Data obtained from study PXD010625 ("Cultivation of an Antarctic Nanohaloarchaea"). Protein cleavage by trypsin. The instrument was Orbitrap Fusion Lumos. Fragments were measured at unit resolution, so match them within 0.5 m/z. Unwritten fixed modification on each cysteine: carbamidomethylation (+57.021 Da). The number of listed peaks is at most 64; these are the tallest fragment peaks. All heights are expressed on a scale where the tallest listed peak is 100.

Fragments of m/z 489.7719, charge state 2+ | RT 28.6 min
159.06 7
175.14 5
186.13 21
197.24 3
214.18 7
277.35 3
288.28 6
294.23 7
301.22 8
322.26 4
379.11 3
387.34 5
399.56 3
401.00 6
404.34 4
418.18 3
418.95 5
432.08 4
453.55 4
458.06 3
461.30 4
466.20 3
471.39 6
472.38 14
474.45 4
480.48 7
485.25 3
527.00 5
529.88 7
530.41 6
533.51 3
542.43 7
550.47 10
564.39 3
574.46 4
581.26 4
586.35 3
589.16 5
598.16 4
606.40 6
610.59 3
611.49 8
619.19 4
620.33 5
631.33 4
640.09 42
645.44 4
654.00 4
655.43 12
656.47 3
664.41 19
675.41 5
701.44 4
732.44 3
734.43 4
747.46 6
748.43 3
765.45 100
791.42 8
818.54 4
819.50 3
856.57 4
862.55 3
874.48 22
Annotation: 175.14 y(1) | 288.28 y(2) | 387.34 y(3) | 550.47 y(4) | 664.41 y(5) | 765.45 y(6) | 214.18 b(2) | 747.46 y(6)-H2O | 197.24 b(2)-NH3 | 186.13 a(2)
Top hit: NVTNYVLR
Estimated probability: 0.99
Modified residues: none
Formula: C43H71N13O13
Calculated monoisotopic mass: 977.5294 Da
Share of listed intensity explained: 37%
Bonds covered: 6 of 7
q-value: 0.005
Measured neutral mass: 977.529 Da
Order not shown by the fragments: N1-V2